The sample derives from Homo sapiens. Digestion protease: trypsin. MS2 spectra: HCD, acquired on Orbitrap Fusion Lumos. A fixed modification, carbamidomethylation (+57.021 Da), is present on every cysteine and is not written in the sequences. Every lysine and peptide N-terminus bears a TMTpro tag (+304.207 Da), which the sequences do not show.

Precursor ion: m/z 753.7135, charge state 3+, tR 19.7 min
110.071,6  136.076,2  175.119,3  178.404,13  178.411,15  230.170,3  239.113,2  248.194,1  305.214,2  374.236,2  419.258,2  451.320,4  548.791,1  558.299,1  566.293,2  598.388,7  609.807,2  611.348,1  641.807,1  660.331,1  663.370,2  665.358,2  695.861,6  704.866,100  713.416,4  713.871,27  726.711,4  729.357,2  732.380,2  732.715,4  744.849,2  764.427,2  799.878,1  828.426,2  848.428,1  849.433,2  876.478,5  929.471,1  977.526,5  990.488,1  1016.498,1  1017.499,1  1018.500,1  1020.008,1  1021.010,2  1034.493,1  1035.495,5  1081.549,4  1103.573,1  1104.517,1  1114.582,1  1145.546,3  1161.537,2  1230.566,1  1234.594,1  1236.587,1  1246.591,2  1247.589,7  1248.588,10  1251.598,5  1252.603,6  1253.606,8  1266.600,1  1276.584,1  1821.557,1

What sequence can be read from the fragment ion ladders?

Converting the precursor at m/z 753.7135 (3+) to neutral mass gives 2258.119 Da.

y series, C-terminal residue first, counted from water plus a proton (19.018):
y1 451.320: +432.302 = K(+304.21)
y2 598.388: +147.068 = F
y3 713.416: +115.028 = D
y4 876.478: +163.062 = Y
y5 977.526: +101.048 = T
y6 1114.582: +137.056 = H
Whole peptide (MH+) minus the last y ion: 1144.54 = unidentified residues

b ions, from the N-terminus, starting at a proton (1.007):
b1 419.258: +418.251 = N with the terminal +304.21
b2 566.293: +147.035 = M(+15.99)
b3 729.357: +163.064 = Y
b4 828.426: +99.069 = V
b5 929.471: +101.045 = T
b6 1016.498: +87.027 = S
b7 1145.546: +129.048 = E

So the match is NM[Oxidation]YVTSEHTYDFK, and its mass works out to 2258.117 Da.

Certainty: 99%
Matched peaks: y1 at 451.32; y2 at 598.39; y3 at 713.42; y4 at 876.48; y5 at 977.53; y6 at 1114.58; b1 at 419.26; b2 at 566.29; b3 at 729.36; b4 at 828.43; b5 at 929.47; b6 at 1016.50; b7 at 1145.55; b8 2+ at 641.81; y6-H2O 2+ at 548.79; b3-CH4SO at 665.36; b4-CH4SO at 764.43; b7-CH4SO at 1081.55; prec-CH4SO 3+ at 732.38; Imm-H at 110.07; Imm-Y at 136.08; whole tag at 305.21; prec-CH4SO 3+ isotope at 732.72; b6 isotope at 1017.50; b6 2nd isotope at 1018.50